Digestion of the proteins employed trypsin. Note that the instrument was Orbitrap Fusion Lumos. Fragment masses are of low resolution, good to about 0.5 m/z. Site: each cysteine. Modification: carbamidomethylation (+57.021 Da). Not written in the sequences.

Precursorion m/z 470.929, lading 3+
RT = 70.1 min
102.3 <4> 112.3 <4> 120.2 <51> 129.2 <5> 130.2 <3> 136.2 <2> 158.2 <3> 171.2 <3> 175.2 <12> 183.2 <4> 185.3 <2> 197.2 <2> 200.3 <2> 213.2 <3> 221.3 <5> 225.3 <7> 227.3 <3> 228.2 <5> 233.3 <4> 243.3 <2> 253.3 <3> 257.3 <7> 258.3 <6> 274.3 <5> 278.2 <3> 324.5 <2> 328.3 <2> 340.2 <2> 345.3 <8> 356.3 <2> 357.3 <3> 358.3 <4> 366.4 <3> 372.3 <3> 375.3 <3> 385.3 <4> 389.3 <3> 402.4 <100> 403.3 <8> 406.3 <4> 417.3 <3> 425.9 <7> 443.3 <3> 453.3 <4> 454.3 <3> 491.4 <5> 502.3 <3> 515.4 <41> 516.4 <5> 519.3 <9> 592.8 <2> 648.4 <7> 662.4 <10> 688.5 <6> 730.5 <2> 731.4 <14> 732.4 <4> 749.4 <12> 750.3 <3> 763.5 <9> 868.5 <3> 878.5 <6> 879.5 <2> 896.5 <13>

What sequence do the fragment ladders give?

For the precursor at m/z 470.929 in charge state 3+, the neutral mass is 1409.765 Da.

y series, read from the C-terminus, beginning at water plus a proton (19.018):
y1 175.2: +156.2 = R
y2 274.3: +99.1 = V
y3 345.3: +71.0 = A
y4 402.4: +57.1 = G
y5 515.4: +113.0 = L/I
y6 662.4: +147.0 = F
y7 763.5: +101.1 = T
Gap from the last y ion to MH+: 647.3 = a gap (residues unknown)

Beginning at a proton (1.007), read the b ions from the N-terminus:
b 406.3: +405.3 = a gap (residues unknown)
b 519.3: +113.0 = L/I
b 648.4: +129.1 = E
b 749.4: +101.0 = T
b 896.5: +147.1 = F

From these steps alone: [405.3 Da]LETFLGAVR. L stands for leucine or isoleucine, which have the same mass.

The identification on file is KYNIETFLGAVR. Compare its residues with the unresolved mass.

KYN weighs 405.201, for the gap of 405.3.
Total: 1409.767 Da calculated, 1409.765 Da from the precursor.

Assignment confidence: 99%
Ion assignments:
  120.2 imm(F)
  158.2 y1-NH3+
  175.2 y1+
  274.3 y2+
  345.3 y3+
  375.3 b6++
  402.4 y4+
  403.3 y4+ isotope
  406.3 b3+
  502.3 b4-NH3+
  515.4 y5+
  516.4 y5+ isotope
  519.3 b4+
  648.4 b5+
  662.4 y6+
  731.4 b6-H2O+
  749.4 b6+
  750.3 b6+ isotope
  763.5 y7+
  878.5 b7-H2O+
  896.5 b7+